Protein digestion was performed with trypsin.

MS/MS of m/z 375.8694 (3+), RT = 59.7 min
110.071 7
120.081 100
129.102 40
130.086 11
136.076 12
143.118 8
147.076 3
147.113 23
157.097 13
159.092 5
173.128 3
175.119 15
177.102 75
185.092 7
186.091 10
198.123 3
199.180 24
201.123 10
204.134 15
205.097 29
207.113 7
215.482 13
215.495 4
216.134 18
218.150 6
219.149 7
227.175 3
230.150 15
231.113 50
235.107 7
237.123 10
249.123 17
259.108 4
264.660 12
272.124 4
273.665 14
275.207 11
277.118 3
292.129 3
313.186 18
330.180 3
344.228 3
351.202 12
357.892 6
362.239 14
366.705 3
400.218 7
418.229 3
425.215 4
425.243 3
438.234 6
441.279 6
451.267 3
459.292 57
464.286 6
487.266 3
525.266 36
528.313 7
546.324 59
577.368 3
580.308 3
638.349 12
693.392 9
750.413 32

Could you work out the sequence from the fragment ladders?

Taking the precursor at m/z 375.8694 with its charge of 3+, we get a neutral mass of 1124.586 Da.

With water plus a proton (19.018) as the starting point, the y ladder from the C-terminus reads:
y1 147.113: +128.095 = K
y2 275.207: +128.094 = K
y3 362.239: +87.032 = S
y4 459.292: +97.053 = P
y5 546.324: +87.032 = S
y6 693.392: +147.068 = F
y7 750.413: +57.021 = G
Spacing between the final y ion and MH+: 375.18 = residues left unassigned

What the steps support is {375.18}GFSPSKK; they leave the rest open.

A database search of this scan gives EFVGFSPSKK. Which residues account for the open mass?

Gap 375.18 -> EFV (375.179)
Peptide mass: 1124.587 Da (calculated).

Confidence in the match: firm, 99%
Annotation: 120.081 is Imm-F, 177.102 is int. GF-CO, 546.324 is y5, 459.292 is y4, 129.102 is y1-H2O, 750.413 is y7, 205.097 is int. GF, 147.113 is y1, 216.134 is int. SK, 313.186 is int. PSK, 249.123 is a2, 230.150 is y4²⁺, 362.239 is y3, 273.665 is y5²⁺, 157.097 is int. VG, 264.660 is y5-H2O²⁺, 275.207 is y2, 130.086 is y1-NH3, 693.392 is y6, 185.092 is int. SP, 207.113 is int. FS-CO, 235.107 is int. FS, 528.313 is y5-H2O, 400.218 is int. SPSK, 441.279 is y4-H2O, 272.124 is int. SPS, 259.108 is b2-H2O, 292.129 is int. GFS, 277.118 is b2, 366.705 is y7-H2O²⁺, 344.228 is y3-H2O, 198.123 is int. SK-H2O, 425.243 is y8²⁺